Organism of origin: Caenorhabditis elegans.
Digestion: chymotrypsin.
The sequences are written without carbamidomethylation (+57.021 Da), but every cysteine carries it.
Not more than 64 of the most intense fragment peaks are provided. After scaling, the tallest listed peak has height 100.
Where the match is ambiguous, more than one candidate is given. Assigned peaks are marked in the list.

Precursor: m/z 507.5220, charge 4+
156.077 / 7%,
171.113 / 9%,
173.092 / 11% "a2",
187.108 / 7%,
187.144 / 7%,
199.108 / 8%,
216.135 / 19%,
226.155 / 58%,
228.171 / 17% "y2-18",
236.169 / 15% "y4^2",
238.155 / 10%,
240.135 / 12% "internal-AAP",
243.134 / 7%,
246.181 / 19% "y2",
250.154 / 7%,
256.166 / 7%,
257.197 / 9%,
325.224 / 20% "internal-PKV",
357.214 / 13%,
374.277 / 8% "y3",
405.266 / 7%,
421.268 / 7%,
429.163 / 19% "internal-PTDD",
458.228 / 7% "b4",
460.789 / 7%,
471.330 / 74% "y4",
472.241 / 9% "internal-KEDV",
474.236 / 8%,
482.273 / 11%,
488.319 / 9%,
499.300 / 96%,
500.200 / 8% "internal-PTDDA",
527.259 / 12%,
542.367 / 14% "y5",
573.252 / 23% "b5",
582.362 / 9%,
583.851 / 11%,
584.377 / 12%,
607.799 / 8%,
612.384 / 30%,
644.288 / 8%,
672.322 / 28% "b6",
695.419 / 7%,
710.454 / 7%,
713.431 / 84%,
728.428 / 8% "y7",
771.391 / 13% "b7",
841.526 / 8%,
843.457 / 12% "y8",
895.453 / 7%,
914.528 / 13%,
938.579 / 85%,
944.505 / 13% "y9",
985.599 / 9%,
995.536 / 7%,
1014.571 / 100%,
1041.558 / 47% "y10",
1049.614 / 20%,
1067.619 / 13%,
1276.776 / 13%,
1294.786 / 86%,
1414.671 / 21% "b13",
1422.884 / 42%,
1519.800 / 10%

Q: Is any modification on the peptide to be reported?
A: No, nothing to report.

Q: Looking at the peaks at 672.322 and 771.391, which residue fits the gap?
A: They sit 99.069 apart, and that matches valine (V) (residue mass 99.068).

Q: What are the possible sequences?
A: AEKEDVVSKPTDDAAPKVK
Reliability: 0.99
Other contenders: none close

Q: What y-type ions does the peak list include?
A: y2, y3, y4, y5, y7, y8, y9 and y10.

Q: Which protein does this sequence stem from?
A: Large ribosomal subunit protein uL22 (rpl-17, Q9BL19), residues 153 to 171.

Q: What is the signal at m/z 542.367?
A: The m/z 542.367 peak is y5, meaning the last 5 residues (APKVK), charge 1+.

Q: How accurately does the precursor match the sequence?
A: Theory gives m/z 507.5218; the error is then +0.3 ppm.